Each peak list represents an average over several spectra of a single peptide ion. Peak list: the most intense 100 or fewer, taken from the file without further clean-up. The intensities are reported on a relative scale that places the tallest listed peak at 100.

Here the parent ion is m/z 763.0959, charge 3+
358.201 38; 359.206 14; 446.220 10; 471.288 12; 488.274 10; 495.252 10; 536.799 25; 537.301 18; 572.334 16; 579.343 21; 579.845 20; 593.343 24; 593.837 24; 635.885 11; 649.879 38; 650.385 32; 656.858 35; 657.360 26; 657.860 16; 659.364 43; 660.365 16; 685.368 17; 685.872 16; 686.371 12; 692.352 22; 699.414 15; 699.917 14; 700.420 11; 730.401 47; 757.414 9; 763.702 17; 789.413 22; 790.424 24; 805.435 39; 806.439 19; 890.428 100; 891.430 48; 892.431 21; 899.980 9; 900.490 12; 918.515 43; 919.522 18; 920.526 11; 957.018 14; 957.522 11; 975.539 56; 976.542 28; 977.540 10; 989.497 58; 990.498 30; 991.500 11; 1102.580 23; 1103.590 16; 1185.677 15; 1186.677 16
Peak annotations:
358.201 → y3 +PNK
471.288 → y4 +L
572.334 → y5 +T
659.364 → y6 +S
730.401 → y7 +A
890.428 → y8 +C[Carbamidomethyl]
989.497 → y9 +V
495.252 → y9 2+
1102.580 → y10 +L
656.858 → y12 2+ +PL
685.368 → y13 2+ +G
692.352 → b6
805.435 → b7 +L
918.515 → b8 +L
975.539 → b9 +G
488.274 → b9 2+
536.799 → b10 2+ +P
1185.677 → b11 +L
593.343 → b11 2+
649.879 → b12 2+ +L
699.414 → b13 2+ +V
899.980 → b17-H2O 2+
957.018 → b18-NH3 2+
757.414 → parent-NH3 3+
359.206 → y3 isotope
537.301 → b10 2+ isotope
593.837 → b11 2+ isotope
650.385 → b12 2+ isotope
657.360 → y12 2+ isotope
657.860 → y12 2+ 2nd isotope
660.365 → y6 isotope
685.872 → y13 2+ isotope
686.371 → y13 2+ 2nd isotope
699.917 → b13 2+ isotope
700.420 → b13 2+ 2nd isotope
806.439 → b7 isotope
891.430 → y8 isotope
892.431 → y8 2nd isotope
900.490 → b17-H2O 2+ isotope
919.522 → b8 isotope
920.526 → b8 2nd isotope
957.522 → b18-NH3 2+ isotope
976.542 → b9 isotope
977.540 → b9 2nd isotope
990.498 → y9 isotope
991.500 → y9 2nd isotope
1103.590 → y10 isotope
1186.677 → b11 isotope
Candidates:
* KVETSFLLGPLLVC[Carbamidomethyl]ASTLPNK	firm
Molecular formula: C104H175N25O30S; Explained intensity: 90%; Cleavages seen: 13 of 20

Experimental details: Organism: Zea mays. Fragmented using CID.